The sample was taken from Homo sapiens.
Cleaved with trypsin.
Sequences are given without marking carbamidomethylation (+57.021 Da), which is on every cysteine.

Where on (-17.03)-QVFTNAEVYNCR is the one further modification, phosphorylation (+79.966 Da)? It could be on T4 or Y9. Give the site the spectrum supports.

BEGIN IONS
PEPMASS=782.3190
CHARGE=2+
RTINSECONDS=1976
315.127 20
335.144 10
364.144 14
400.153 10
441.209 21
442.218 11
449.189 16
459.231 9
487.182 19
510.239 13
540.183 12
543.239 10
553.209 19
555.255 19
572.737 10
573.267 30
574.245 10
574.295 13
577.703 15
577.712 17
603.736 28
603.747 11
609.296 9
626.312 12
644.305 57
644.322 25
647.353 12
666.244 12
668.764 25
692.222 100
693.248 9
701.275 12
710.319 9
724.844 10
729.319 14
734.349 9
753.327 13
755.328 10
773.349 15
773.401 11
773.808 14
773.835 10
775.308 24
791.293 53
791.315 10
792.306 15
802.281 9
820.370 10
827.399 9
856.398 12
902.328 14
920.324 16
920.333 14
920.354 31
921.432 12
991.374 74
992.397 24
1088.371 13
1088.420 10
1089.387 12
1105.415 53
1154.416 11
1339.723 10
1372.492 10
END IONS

The fragment evidence, b6 at 644.305, y4 at 692.222 and y7 at 991.374, agrees with Y9 but not with T4. Site = Y9; peptide = (-17.03)-QVFTNAEVY(+79.97)NCR.

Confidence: 0.99
Fragment ions: 335.144 y2, 441.209 b4-18, 449.189 y3, 459.231 b4, 487.182 y7-18(2+), 553.209 y8(2+), 555.255 b5-18, 573.267 b5, 603.736 y9(2+), 644.305 b6, 668.764 y10-17(2+), 692.222 y4, 755.328 b7-18, 773.349 b7, 773.808 precursor-17(2+), 791.293 y5, 902.328 y6-18, 920.333 y6, 991.374 y7, 1105.415 y8, 1372.492 b11-17